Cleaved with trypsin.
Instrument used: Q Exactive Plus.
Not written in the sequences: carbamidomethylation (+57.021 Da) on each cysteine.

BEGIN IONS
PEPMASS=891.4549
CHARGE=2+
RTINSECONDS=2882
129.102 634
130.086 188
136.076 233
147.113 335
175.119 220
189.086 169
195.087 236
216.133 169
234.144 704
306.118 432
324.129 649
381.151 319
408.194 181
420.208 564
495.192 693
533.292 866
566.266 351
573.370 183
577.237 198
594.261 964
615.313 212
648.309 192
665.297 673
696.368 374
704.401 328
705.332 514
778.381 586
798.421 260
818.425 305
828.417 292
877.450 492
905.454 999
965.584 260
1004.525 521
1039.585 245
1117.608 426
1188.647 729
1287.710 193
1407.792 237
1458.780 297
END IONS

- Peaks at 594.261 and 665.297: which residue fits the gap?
  Peak-to-peak difference 71.036; matches alanine (A), residue mass 71.037.

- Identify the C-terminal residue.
  Residue: lysine (K).

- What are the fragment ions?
  y1	147.11
y2	234.14
y4	420.21
y5	533.29
y8	818.43
y9	905.45
y10	1004.53
y11	1117.61
y12	1188.65
y13	1287.71
y15	1458.78
y16^2	798.42
b3	324.13
b4	381.15
b5	495.19
b6	594.26
b7	665.30
b8	778.38
b9	877.45
y1-H2O	129.10
y1-NH3	130.09
y2-H2O	216.13
b3-H2O	306.12
b6-NH3	577.24
a6	566.27
int(HG)	195.09

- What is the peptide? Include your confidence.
  ADHGNVALVSLGDLGESK
Confidence: confident, 99%

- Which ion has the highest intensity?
  Assignment for m/z 905.454: y9, i.e. the last 9 residues (SLGDLGESK), charge 1+.

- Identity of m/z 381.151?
  m/z 381.151, ion b4, the first 4 residues (ADHG), charge 1+.

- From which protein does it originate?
  Calcineurin-like phosphoesterase domain-containing protein (PTTT1_LOCUS41649, A0A8J9SC46), residues 74 to 91.